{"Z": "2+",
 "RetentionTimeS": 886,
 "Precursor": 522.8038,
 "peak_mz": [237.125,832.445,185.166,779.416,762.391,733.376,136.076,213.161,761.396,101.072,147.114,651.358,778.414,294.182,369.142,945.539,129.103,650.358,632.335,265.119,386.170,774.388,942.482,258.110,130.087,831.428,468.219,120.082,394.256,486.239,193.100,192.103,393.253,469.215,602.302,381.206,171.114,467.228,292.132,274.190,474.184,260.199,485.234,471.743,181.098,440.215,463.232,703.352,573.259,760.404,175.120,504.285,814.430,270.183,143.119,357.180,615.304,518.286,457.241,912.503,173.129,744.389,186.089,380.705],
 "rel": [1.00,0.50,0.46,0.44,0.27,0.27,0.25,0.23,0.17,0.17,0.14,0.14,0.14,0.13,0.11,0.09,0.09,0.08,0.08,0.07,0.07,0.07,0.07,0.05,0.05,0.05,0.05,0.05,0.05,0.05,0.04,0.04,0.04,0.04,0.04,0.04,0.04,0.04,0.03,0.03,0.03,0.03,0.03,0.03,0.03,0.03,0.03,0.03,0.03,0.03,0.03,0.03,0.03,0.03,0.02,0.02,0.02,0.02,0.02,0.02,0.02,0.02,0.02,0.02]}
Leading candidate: VLVTNEELK
Confidence: very high
Mods: none
Mass error: +6.5 ppm
Intensity explained: 32%
Bonds covered: 7 of 8
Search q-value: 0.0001
Protein: Hypoxanthine phosphoribosyltransferase (DEACI_1625, A0A8S0WFE5)
Residues: 8-16
Protein's organism: Acididesulfobacillus acetoxydans
Neutral mass: 1043.593 Da
Order taken from the database: none
Interpreted peaks:
- y1, 147.114
- y2, 260.199
- y4, 518.286
- y5, 632.335
- y6, 733.376
- y7, 832.445
- y8, 945.539
- b2, 213.161
- y1-H2O, 129.103
- y1-NH3, 130.087
- y5-NH3, 615.304
- y7-H2O, 814.430
- a2, 185.166
- int(TNEE), 474.184

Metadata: The sample material stems from Acididesulfobacillus acetoxydans. The sample: strain: DSM 29876; material: cells; medium: anoxic basal medium with glycerol and yeast extract; time: mid-exponential phase; treatment: nitrate as electron acceptor (20 mM nitrate). Enzyme: trypsin. Acquisition details: instrument Orbitrap Exploris 480, fragmentation HCD.